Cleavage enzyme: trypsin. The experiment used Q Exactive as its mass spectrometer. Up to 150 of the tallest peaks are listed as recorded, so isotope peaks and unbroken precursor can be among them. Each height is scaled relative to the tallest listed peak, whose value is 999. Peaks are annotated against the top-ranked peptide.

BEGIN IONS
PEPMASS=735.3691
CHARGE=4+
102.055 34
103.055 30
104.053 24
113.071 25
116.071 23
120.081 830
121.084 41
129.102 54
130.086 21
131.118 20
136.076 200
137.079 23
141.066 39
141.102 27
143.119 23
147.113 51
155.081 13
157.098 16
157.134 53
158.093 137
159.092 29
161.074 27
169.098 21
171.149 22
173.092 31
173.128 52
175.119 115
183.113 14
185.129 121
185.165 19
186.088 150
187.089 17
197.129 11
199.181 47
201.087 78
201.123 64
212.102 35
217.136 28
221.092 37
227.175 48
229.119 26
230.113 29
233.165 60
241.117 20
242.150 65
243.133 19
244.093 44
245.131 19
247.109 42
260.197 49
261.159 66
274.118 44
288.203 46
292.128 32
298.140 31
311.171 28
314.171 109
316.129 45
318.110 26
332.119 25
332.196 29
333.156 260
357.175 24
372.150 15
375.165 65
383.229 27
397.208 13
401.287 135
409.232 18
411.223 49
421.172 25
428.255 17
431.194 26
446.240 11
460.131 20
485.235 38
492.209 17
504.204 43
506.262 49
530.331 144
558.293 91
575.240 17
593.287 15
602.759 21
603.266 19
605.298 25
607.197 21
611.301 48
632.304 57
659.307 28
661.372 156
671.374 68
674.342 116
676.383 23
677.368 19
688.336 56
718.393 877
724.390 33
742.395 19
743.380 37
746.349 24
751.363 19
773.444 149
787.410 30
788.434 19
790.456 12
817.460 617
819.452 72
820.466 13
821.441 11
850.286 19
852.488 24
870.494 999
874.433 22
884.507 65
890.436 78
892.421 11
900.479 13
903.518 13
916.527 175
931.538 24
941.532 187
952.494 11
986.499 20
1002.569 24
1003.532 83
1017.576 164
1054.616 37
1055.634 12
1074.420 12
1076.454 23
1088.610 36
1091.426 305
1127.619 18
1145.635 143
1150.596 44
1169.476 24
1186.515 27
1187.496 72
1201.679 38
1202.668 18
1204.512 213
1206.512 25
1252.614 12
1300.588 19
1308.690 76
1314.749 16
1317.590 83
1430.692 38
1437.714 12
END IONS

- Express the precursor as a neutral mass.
  First m/z − 1.00728, then × 4: 2937.447 Da.

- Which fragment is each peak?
  102.055 immonium E | 104.053 immonium M | 120.081 immonium F | 121.084 immonium F 13C | 129.102 internal-VG-28 | 136.076 immonium Y | 137.079 immonium Y 13C | 155.081 internal-AT-18 | 157.098 internal-VG | 157.134 internal-LA-28 | 158.093 y1-17 | 173.092 internal-AT | 173.128 internal-TV-28 | 175.119 y1 | 183.113 internal-TV-18 | 185.129 internal-LA | 199.181 internal-LI-28 | 201.087 internal-AE | 201.123 internal-TV | 212.102 internal-GAT-18 | 221.092 internal-YG | 227.175 internal-LI | 229.119 internal-DL | 230.113 internal-GAT | 242.150 b2 | 243.133 internal-EI | 244.093 internal-QD | 288.203 y2 | 292.128 internal-YGA | 314.171 internal-LAE | 318.110 internal-GME | 357.175 b3 | 372.150 internal-QDQ | 401.287 y3 | 409.232 y7^2+ | 421.172 internal-AEYG | 431.194 internal-GMEI | 460.131 internal-NDDD | 485.235 b4 | 530.331 y4 | 632.304 b5 | 661.372 y5 | 718.393 y6 | 746.349 b6 | 817.460 y7 | 916.527 y8 | 1017.576 y9 | 1088.610 y10 | 1091.426 b9 | 1127.619 y11-18 | 1145.635 y11 | 1204.512 b10 | 1308.690 y12 | 1317.590 b11 | 1430.692 b12

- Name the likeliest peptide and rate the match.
  1) LQDQFNDDDLILAEYGATVVGMEILR - almost certain, 99%

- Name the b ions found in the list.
  b2, b3, b4, b5, b6, b9, b10, b11 and b12.

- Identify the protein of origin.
  Global transcriptional regulator CodY (codY, P39779), residues 131 to 156.